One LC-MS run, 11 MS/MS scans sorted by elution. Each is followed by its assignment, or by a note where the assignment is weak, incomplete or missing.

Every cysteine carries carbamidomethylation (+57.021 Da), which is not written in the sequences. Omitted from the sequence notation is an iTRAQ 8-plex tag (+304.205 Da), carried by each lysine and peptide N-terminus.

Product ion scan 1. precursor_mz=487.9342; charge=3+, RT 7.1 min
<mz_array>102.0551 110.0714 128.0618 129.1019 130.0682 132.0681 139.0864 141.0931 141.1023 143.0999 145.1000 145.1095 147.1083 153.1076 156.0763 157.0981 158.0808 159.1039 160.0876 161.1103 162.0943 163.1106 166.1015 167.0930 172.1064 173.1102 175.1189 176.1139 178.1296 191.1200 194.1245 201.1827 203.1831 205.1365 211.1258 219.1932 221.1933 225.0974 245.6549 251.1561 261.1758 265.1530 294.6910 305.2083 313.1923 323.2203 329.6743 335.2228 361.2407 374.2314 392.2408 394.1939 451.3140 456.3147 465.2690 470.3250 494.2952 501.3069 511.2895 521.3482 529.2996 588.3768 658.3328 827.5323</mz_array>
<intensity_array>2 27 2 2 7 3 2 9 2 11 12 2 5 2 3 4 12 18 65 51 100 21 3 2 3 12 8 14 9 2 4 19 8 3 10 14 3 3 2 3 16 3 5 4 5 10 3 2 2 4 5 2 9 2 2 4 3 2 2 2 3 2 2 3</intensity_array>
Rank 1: SHEESHK
Conf.: 0.70
Could also be: none found
Ion assignments:
y1 451.3140
y2 588.3768
y2^2 294.6910
b1 392.2408
b2 529.2996
b2^2 265.1530
b3^2 329.6743
b4^2 394.1939
b2-18 511.2895
a2 501.3069
imm E 102.0551
imm H 110.0714
whole tag 305.2083

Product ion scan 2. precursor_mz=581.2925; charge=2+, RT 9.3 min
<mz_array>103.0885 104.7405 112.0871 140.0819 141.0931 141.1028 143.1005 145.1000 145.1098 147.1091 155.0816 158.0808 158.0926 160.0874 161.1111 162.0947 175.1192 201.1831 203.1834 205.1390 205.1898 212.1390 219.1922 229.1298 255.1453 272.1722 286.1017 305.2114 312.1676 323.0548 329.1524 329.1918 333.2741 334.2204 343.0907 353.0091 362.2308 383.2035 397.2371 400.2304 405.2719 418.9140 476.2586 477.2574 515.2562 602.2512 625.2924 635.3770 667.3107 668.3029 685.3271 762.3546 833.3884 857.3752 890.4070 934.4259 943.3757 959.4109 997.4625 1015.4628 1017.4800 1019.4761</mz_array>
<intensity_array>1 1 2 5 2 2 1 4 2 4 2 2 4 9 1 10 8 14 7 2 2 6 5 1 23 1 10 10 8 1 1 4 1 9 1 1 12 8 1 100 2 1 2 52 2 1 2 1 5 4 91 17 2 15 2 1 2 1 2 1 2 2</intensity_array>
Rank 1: GDP(ox)GDAGPR
Conf.: 0.75
Could also be: none found
Ion assignments:
y1 175.1192
y2 272.1722
y3 329.1918
y4 400.2304
y5 515.2562
y7 685.3271
b1 362.2308
b2 477.2574
b5 762.3546
b6 833.3884
b7 890.4070
y1-17 158.0926
y2-17 255.1453
y3-17 312.1676
y4-17 383.2035
y7-18 667.3107
y7-17 668.3029
internal-GP 155.0816
internal-DP(ox)G 286.1017
imm R-17 112.0871
whole tag 305.2114

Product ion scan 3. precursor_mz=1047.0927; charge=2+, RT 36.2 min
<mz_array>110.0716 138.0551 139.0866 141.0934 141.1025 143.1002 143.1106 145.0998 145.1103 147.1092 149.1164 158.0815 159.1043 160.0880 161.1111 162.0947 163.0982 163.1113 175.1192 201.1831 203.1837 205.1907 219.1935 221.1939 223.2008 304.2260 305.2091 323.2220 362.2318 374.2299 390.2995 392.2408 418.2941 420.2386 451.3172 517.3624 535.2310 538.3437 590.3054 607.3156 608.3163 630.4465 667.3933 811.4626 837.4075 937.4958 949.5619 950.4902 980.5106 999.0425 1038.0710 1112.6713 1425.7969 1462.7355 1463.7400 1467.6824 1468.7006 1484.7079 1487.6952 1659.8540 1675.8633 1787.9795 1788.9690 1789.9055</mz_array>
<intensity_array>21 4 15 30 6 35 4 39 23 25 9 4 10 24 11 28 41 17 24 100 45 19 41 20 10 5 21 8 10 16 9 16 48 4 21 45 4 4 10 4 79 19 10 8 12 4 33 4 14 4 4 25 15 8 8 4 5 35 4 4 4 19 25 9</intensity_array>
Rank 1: LVIPNRDPTDESK isolated at M+1
Conf.: 0.99
Could also be: none found
Modifications: only the fixed ones; Elemental formula: C77[13C]14H154N24[15N]2O29; Backbone bonds with an ion: 7 of 12; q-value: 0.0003; Residues whose order the peaks leave open: P4-D7, P8-D10
Ion assignments:
y1 451.3172
y2 538.3437
y3 667.3933
y6 980.5106
y10 1462.7355
b1 418.2941
b2 517.3624
b3 630.4465
b7 1112.6713
b10 1425.7969
a1 390.2995
precursor-17^2 1038.0710
whole tag 305.2091
y10 13C 1463.7400

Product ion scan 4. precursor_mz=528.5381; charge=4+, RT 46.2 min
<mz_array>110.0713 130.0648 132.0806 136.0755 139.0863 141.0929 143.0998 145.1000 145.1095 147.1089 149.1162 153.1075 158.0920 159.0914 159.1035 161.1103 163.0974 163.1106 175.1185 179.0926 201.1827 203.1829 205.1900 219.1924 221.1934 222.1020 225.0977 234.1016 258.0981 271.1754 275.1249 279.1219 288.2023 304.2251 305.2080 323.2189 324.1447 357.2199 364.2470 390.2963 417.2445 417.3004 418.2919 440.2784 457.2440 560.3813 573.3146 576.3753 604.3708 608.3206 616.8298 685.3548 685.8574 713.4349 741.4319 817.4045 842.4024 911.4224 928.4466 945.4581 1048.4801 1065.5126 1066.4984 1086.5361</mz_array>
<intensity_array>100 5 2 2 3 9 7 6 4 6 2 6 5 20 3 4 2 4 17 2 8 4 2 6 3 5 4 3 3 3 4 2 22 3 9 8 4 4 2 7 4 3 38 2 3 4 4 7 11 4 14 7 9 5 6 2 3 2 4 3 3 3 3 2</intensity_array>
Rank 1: LGAAFNLDTREDN(deam)VIR isolated at M+2
Conf.: 0.10
Could also be: LGAAFN(deam)LDTREDNVIR isolated at M+2 [0.10]; LGAAFNLDTREDNVIR isolated at M+3 [0.05]
Deamidation and a 13C precursor both add about 1 Da.
Ion assignments (best match):
y1 175.1185
y2 288.2023
b1 418.2919
y1-17 158.0920
y2-17 271.1754
a1 390.2963

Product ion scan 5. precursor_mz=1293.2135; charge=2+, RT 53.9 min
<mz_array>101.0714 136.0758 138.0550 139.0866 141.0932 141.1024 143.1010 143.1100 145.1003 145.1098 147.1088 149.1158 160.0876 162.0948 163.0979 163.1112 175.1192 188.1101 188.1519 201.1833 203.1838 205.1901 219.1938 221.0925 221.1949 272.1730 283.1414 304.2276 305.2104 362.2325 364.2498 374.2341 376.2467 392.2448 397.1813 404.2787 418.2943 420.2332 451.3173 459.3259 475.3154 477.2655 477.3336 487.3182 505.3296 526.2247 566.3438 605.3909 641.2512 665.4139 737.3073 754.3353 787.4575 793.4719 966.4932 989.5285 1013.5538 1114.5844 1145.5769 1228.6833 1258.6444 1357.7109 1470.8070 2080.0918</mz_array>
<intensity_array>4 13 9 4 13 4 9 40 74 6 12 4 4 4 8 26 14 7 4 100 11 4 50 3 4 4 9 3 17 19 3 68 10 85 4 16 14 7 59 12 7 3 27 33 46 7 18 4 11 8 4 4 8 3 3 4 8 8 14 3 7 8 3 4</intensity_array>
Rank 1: SLPGQNEDLVLTGYQVDK isolated at M+1
Conf.: 0.99
Could also be: none found
Modifications: only the fixed ones; Elemental formula: C100[13C]14H186N28[15N]2O37; Backbone bonds with an ion: 12 of 17; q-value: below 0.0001; Residues whose order the peaks leave open: P3-Q5, N6-D8, G13-Y14
Ion assignments:
y1 451.3173
y2 566.3438
y3 665.4139
y4 793.4719
y6 1013.5538
y7 1114.5844
y16 2080.0918
b1 392.2448
b2 505.3296
b5 787.4575
b8 1145.5769
b9 1258.6444
b10 1357.7109
b11 1470.8070
b2-18 487.3182
a1 364.2498
a2 477.3336
internal-PGQ 283.1414
internal-PGQN 397.1813
internal-PGQNE 526.2247
internal-PGQNED 641.2512
imm Q 101.0714
imm Y 136.0758
whole tag 305.2104

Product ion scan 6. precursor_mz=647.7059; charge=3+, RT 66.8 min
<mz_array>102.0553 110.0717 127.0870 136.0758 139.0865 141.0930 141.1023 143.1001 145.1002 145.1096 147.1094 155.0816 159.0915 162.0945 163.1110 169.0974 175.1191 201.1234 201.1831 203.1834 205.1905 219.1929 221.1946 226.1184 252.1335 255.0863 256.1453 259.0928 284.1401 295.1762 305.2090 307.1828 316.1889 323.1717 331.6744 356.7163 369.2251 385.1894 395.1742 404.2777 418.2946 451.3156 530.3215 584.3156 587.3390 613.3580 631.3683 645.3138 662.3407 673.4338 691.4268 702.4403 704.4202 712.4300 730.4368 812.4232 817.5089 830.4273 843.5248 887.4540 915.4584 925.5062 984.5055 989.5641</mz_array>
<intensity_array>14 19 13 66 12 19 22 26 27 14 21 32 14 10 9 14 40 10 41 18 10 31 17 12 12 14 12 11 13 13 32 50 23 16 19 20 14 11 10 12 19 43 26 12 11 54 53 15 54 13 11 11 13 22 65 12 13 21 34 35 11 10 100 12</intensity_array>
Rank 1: PQTVILPGPAPWGFR isolated at M+1
Conf.: 0.99
Could also be: none found
Modifications: only the fixed ones; Elemental formula: C86[13C]7H142N23[15N]O21; Backbone bonds with an ion: 9 of 14; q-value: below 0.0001; Residues whose order the peaks leave open: P1-Q2, P9-A10, P11-F14
Ion assignments:
y1 175.1191
y5 662.3407
y5^2 331.6744
y7 830.4273
y8 887.4540
y9 984.5055
b2 530.3215
b3 631.3683
b4 730.4368
b5 843.5248
y5-17 645.3138
b3-18 613.3580
b4-18 712.4300
a4 702.4403
internal-GPA 226.1184
internal-PGP 252.1335
internal-PGPA 323.1717
imm W 159.0915

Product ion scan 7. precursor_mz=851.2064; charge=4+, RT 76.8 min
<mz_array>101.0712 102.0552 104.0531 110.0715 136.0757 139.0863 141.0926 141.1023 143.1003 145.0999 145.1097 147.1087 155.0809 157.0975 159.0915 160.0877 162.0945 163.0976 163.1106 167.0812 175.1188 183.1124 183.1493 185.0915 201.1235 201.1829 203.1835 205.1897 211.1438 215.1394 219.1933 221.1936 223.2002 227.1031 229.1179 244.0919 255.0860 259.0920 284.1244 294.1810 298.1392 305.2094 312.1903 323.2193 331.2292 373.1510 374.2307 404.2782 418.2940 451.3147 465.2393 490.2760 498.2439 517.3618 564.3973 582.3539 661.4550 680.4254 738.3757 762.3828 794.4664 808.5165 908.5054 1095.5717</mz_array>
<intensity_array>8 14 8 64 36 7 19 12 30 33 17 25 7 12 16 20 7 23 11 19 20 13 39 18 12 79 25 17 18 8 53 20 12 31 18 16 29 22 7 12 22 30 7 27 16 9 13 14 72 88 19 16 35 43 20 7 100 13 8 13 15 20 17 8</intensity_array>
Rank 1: IVYNNADGTEINEVEVDPITTFPLK isolated at M+2
Conf.: 0.70
Could also be: IVYNNADGTEIN(deam)EVEVDPITTFPLK isolated at M+1 [0.20]
Deamidation and a 13C precursor both add about 1 Da.
Ion assignments (best match):
y1 451.3147
y2 564.3973
y3 661.4550
y3^2 331.2292
y4 808.5165
b1 418.2940
b2 517.3618
b3 680.4254
b4 794.4664
b5 908.5054
internal-ADG 244.0919
internal-PIT-18 294.1810
internal-PIT 312.1903
imm E 102.0552
imm Y 136.0757
whole tag 305.2094

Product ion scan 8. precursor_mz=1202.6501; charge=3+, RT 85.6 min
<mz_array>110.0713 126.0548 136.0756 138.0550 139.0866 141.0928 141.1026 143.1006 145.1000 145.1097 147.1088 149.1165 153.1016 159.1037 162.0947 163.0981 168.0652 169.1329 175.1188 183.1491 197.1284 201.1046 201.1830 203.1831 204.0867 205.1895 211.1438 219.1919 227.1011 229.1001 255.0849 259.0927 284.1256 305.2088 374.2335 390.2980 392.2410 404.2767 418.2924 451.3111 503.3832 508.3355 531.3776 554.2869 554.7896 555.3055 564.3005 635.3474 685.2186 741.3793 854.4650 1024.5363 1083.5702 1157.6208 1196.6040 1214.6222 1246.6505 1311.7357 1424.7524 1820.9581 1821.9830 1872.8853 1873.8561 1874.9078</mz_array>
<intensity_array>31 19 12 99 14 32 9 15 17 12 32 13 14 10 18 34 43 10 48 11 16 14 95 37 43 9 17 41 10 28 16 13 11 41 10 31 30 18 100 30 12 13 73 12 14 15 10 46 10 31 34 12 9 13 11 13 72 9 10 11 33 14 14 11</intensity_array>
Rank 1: SYWLSTTAPLPMMPVAEDEIKPYISR isolated at M+2
Conf.: 0.90
Could also be: none found
Modifications: only the fixed ones; Elemental formula: C151[13C]14H259N37[15N]2O46S2; Backbone bonds with an ion: 8 of 25; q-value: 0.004; Residues whose order the peaks leave open: S5-A8, P9-L10, P11-K21, P22-S25
Ion assignments:
y1 175.1188
y5 635.3474
b1 392.2410
b2 555.3055
b3 741.3793
b4 854.4650
b8 1214.6222
b10 1424.7524
b6-18 1024.5363
b8-18 1196.6040
imm Y 136.0756
whole tag 305.2088

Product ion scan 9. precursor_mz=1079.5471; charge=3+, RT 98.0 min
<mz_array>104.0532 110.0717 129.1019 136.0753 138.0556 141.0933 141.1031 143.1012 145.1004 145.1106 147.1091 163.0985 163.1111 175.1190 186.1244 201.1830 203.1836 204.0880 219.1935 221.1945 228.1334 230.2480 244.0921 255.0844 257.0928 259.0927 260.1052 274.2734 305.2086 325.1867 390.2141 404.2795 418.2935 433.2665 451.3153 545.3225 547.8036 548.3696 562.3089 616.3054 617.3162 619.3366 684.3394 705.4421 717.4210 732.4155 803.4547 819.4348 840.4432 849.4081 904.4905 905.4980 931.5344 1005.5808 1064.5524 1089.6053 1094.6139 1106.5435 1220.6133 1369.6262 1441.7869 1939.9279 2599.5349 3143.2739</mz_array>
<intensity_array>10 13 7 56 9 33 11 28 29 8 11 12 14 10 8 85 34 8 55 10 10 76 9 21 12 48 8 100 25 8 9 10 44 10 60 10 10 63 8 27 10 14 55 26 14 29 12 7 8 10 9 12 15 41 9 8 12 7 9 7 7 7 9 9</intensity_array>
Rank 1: QEGIATSDNFMQAFLNVLDQCPK isolated at M+2
Conf.: 0.75
Could also be: QEGIATSDNFMQAFLN(deam)VLDQCPK isolated at M+1 [0.20]
Deamidation and a 13C precursor both add about 1 Da.
Ion assignments (best match):
y1 451.3153
y2 548.3696
y6 1064.5524
b1 433.2665
b2 562.3089
b3 619.3366
b4 732.4155
b5 803.4547
b6 904.4905
b8 1106.5435
b9 1220.6133
y4-17 819.4348
b15-18 1939.9279
imm M 104.0532
whole tag 305.2086
b6 13C 905.4980

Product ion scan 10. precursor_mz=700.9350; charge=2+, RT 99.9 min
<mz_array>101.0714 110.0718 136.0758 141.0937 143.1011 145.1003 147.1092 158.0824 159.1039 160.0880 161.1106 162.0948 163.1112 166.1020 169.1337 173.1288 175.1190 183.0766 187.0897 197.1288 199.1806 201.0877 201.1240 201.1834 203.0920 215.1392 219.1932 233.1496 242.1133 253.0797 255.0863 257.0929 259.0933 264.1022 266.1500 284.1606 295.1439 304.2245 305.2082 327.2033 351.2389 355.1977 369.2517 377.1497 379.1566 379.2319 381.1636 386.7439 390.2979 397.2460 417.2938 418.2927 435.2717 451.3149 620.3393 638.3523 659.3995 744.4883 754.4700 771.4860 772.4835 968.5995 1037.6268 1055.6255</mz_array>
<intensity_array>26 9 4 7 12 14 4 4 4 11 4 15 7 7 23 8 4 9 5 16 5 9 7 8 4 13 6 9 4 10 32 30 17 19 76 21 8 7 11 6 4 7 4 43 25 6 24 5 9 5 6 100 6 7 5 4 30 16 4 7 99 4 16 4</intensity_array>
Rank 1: LPSGLPVSLLT
Conf.: 0.99
Could also be: none found
Modifications: only the fixed ones; Elemental formula: C58[13C]7H113N14[15N]O18; Backbone bonds with an ion: 6 of 10; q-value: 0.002; Termini: one end was not made by the enzyme; Residues whose order the peaks leave open: P2-G4, P6-V7, L10-T11
Ion assignments:
y2 233.1496
b1 418.2927
b4 659.3995
b5 772.4835
b7 968.5995
b8 1055.6255
y2-18 215.1392
b5-18 754.4700
b8-18 1037.6268
a1 390.2979
a5 744.4883
internal-PSG 242.1133
internal-PVS-18 266.1500
internal-PVS 284.1606
internal-PSGL 355.1977
whole tag 305.2082

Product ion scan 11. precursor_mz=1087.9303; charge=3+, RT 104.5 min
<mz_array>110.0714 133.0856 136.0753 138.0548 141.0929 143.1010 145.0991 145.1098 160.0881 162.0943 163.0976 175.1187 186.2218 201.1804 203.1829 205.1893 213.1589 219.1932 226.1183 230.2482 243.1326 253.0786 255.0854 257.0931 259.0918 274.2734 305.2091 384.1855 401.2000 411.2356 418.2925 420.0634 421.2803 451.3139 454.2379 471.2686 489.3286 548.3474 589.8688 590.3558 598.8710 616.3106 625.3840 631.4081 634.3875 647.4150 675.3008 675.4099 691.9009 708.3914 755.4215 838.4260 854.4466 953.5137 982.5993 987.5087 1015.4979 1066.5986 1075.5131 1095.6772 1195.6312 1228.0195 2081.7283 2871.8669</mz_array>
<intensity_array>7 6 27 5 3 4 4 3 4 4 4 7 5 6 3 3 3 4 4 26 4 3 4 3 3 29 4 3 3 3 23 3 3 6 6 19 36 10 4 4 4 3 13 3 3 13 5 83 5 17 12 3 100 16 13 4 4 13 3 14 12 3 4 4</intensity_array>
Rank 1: LAWPPLLTADSGYYVLELVPSAQPGAAR isolated at M+2
Conf.: 0.90
Could also be: none found
Modifications: only the fixed ones; Elemental formula: C145[13C]7H235N36[15N]O42; Backbone bonds with an ion: 11 of 27; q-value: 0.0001; Residues whose order the peaks leave open: P4-L6, T8-L16, P20-Q23, P24-A27
Ion assignments:
y1 175.1187
y5 471.2686
y9 854.4466
y10 953.5137
y11 1066.5986
y12 1195.6312
b1 418.2925
b2 489.3286
b3 675.4099
b6 982.5993
b7 1095.6772
y5-17 454.2379
a3 647.4150
internal-VL 213.1589
internal-QP 226.1183
internal-LE 243.1326
internal-PSAQ 384.1855
internal-LTAD 401.2000
internal-PPLL 421.2803
imm Y 136.0753
whole tag 305.2091

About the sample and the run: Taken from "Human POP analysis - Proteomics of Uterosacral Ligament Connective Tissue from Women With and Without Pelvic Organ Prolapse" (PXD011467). The origin of the sample is Homo sapiens. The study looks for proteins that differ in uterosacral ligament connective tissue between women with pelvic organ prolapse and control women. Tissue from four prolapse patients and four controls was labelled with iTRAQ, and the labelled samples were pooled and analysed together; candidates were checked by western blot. The sample: material: uterosacral ligament connective tissue. Protein cleavage by trypsin. What were the spectra measured on? Q Exactive.